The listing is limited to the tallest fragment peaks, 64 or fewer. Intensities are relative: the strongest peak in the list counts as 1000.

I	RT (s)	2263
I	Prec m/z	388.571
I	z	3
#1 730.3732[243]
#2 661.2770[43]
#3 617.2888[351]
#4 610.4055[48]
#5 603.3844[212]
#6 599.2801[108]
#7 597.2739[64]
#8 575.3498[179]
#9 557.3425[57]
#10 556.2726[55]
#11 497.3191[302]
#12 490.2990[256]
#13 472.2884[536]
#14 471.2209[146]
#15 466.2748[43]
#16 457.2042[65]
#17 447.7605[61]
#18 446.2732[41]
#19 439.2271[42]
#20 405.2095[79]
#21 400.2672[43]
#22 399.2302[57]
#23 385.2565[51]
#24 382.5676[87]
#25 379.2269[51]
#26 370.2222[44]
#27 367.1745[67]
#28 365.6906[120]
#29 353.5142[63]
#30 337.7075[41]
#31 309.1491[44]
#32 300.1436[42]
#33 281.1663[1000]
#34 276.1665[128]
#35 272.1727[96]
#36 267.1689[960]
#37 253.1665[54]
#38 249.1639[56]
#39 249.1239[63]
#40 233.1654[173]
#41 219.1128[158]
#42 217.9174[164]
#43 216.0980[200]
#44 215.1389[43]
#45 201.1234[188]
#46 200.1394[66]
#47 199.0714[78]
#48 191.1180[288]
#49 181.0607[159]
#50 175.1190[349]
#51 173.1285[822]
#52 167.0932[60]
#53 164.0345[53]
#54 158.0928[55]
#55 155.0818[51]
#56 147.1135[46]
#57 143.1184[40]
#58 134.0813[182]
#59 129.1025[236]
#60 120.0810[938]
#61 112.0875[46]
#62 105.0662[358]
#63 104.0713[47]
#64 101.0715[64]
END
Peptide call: IRPH[Carbamidomethyl]ITTLR
Reliability: 90%
PTMs: carbamidomethylation on H4 | Molecular formula: C51H90N18O13 | Share of listed intensity explained: 26% | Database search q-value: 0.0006 | Protein: Pumilio homolog 2 (PUM2, Q8TB72) | Species: Homo sapiens | Observed mass: 1162.691 Da | Residues the ladder does not order: I1-R2, T6-L8
Peaks accounted for: 175.12 [y1]; 490.30 [y4]; 603.38 [y5]; 399.23 [y6²⁺]; 447.76 [y7²⁺]; 281.17 [b4²⁺]; 337.71 [b5²⁺]; 158.09 [y1-NH3]; 472.29 [y4-H2O]; 253.17 [b2-NH3]; 379.23 [b6-H2O²⁺]; 382.57 [p-H2O³⁺]; 112.09 [imm. R-NH3]

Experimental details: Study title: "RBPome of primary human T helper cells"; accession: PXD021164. The sample was taken from Homo sapiens. Sample conditions: material: CD4+ T helper cells (TH0 culture); treatment: UV crosslinking; extract: oligo-dT RNA interactome capture eluate, RNase treated. Protease used: trypsin. Which instrument and fragmentation? Q Exactive HF and HCD.